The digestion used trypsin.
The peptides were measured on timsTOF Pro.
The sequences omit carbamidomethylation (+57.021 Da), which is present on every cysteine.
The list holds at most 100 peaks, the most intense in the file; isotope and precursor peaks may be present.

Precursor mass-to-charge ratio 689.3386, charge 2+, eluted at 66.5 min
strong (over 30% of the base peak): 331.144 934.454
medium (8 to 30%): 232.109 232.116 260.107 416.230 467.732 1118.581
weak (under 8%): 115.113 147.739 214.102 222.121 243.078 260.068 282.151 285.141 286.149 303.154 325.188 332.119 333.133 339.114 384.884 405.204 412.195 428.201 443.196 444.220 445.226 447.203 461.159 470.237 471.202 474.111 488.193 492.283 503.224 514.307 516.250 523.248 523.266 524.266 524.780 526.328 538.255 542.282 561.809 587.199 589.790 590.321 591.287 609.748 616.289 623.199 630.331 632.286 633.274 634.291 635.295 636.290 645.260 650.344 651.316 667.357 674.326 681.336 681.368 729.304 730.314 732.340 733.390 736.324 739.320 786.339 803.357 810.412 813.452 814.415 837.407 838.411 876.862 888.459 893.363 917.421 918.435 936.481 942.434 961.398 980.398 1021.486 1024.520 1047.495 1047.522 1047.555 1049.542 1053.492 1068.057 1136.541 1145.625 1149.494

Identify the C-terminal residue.
Arginine (R).

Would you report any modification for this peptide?
Negative.

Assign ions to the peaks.
y4 at 523.27, y5 +Q at 651.32, y6 +W at 837.41, y7 +P at 934.45, y7(2+) at 467.73, y8 +I at 1047.52, y9 +A at 1118.58, b2 +CV at 260.11, b3 +A at 331.14, b4 +I at 444.22, y2-17 at 286.15, y5-17 at 634.29, y7-17 at 917.42, a2 at 232.11, a3 at 303.15, a4 at 416.23, internal PWQGY at 632.29, b4 isotope at 445.23

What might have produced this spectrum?
CVAIPWQGYQR
Est. probability: 99%

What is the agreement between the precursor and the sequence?
With a calculated m/z of 689.3402, the error comes to -2.4 ppm.

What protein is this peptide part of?
V-type proton ATPase subunit H (vma13, O14265), residues 33 to 43.

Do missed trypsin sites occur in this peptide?
Zero.